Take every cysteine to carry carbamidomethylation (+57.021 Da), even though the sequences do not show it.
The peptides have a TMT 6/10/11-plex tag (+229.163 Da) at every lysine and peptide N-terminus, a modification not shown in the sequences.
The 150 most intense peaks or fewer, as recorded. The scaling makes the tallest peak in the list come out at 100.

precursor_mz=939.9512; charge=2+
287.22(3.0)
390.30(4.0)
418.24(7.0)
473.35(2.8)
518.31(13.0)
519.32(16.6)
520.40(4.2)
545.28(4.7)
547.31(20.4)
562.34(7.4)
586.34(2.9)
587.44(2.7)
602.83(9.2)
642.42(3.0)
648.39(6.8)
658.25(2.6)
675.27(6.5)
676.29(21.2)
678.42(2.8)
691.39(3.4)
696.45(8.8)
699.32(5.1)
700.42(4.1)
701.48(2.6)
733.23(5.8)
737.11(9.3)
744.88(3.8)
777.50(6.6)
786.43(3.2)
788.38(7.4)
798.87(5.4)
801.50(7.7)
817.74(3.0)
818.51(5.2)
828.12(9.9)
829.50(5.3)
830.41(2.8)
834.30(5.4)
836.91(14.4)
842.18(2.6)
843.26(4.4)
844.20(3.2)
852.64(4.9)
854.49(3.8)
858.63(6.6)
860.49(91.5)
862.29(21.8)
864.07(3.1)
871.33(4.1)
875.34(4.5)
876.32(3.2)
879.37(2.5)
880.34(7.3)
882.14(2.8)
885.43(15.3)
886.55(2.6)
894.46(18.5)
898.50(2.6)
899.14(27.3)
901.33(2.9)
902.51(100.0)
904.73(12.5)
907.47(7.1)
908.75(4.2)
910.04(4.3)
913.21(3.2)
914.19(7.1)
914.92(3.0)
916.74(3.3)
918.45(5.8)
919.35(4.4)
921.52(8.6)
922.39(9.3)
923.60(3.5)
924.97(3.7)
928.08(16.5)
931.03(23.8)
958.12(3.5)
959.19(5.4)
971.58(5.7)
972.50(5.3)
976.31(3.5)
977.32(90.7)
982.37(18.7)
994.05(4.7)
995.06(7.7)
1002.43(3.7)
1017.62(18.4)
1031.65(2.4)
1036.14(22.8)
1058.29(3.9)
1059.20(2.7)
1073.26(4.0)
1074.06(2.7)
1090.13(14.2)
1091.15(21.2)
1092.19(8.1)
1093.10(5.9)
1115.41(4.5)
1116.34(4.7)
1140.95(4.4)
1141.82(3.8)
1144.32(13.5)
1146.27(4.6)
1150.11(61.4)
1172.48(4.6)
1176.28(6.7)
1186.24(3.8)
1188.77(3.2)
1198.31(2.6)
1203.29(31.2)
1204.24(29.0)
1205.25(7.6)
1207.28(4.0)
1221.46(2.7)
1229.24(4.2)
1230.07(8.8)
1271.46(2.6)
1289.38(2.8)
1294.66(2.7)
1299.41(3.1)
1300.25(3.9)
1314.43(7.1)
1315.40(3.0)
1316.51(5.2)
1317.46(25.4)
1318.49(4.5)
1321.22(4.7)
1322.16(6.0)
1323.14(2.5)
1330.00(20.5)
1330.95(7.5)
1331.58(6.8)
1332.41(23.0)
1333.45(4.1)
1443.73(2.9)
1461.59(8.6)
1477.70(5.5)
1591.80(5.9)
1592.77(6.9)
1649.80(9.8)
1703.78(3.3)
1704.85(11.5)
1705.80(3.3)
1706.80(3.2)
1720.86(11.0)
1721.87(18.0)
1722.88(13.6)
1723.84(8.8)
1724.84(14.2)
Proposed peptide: GMEEGEDNLLCNLR
How sure: almost certain
Molecular formula: C73[13C]4H128N21[15N]O28S2
Precursor error: +3.4 ppm
Backbone bonds with an ion: 12 of 13
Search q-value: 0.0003
Species: Homo sapiens
Peak assignments: b1 at 287.22; b2 at 418.24; a3 at 519.32; b3 at 547.31; y5 at 675.27; b4 at 676.29; b5 at 733.23; y6 at 788.38; a6 at 834.30; b6 at 862.29; y7-NH3 at 885.43; y7-NH3 iso1 at 886.55; y7 at 902.51; parent-H2O^2 at 931.03; b7 at 977.32; y8 at 1017.62; b8-H2O at 1073.26; b8-H2O iso1 at 1074.06; b8 at 1091.15; b8 iso1 at 1092.19; y10 at 1203.29; y10 iso1 at 1204.24; y11-H2O at 1314.43; y11-H2O iso1 at 1315.40; b10 at 1317.46; b10 iso1 at 1318.49; y11 at 1332.41; y11 iso1 at 1333.45; y12 at 1461.59; b11 at 1477.70; b13 at 1704.85; b13 iso1 at 1705.80

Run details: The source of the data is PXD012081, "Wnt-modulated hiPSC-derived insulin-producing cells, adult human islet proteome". This one is from Homo sapiens. Peptides were produced with trypsin as the protease. Mass spectrometer Orbitrap Fusion, fragmentation CID. The fragment scans are low resolution (about ±0.5 m/z).